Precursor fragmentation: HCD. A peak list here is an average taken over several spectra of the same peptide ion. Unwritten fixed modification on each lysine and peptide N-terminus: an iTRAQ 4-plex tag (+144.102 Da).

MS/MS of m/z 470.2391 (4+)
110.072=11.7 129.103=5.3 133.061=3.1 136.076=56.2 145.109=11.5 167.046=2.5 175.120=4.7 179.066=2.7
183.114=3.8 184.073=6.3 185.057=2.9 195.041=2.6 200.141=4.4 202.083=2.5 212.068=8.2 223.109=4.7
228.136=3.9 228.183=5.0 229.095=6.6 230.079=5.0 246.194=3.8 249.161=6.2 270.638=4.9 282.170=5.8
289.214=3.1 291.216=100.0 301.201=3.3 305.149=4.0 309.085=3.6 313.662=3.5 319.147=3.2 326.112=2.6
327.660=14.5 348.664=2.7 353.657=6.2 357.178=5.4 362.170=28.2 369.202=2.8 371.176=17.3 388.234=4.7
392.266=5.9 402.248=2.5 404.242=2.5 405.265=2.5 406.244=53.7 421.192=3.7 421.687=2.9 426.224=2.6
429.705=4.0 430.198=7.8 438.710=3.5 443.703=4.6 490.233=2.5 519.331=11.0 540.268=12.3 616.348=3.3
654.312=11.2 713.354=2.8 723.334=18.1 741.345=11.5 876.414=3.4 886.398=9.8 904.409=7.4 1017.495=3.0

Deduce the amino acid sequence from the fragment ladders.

Precursor record: m/z 470.2391 | charge 4+ | neutral mass 1876.927 Da.

Starting from water plus a proton (19.018), the y series reads from the C-terminus:
y1 291.216: +272.198 = K(+144.10)
y2 406.244: +115.028 = D
y3 519.331: +113.087 = L/I
Subtracting the last y ion from MH+: 1358.60 = an unassigned stretch

Reading the b ions from the N-terminus, with a proton (1.007) as the start:
b1 282.170: +281.163 = H with the terminal +144.10
b2 369.202: +87.032 = S
b3 426.224: +57.022 = G
b4 540.268: +114.044 = N
b5 654.312: +114.044 = N
b6 741.345: +87.033 = S
b7 904.409: +163.064 = Y
b8 1017.495: +113.086 = L/I

Given the precursor mass, the b ion at 1017.495 and the y ion at 519.331 break bonds that are 342.12 apart: an unassigned stretch

That gives HSGNNSYL<gap 342.12>LDK; these steps do not settle the rest. Mass does not tell L from I, so L stands for either.

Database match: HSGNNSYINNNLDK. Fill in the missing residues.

NNN accounts for the 342.12 gap (calc. 342.129).
The whole peptide comes to 1876.927 Da, against 1876.927 measured.

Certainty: 0.99
Identified fragments: [(291.216, "y1"), (136.076, "imm(Y)"), (406.244, "y2"), (362.170, "b6-H2O++"), (723.334, "b6-H2O"), (371.176, "b6++"), (327.660, "b5++"), (540.268, "b4"), (110.072, "imm(H)"), (145.109, "tag ion"), (741.345, "b6"), (654.312, "b5"), (519.331, "y3"), (886.398, "b7-H2O"), (904.409, "b7"), (229.095, "internal NN"), (184.073, "internal NS-H2O"), (282.170, "b1"), (270.638, "b4++"), (388.234, "y2-H2O"), (443.703, "b7-H2O++"), (200.141, "internal IN-CO"), (228.136, "internal IN"), (876.414, "a7"), (616.348, "y4-NH3"), (319.147, "b5-NH3++"), (1017.495, "b8"), (713.354, "a6"), (369.202, "b2"), (426.224, "b3"), (202.083, "internal NS")]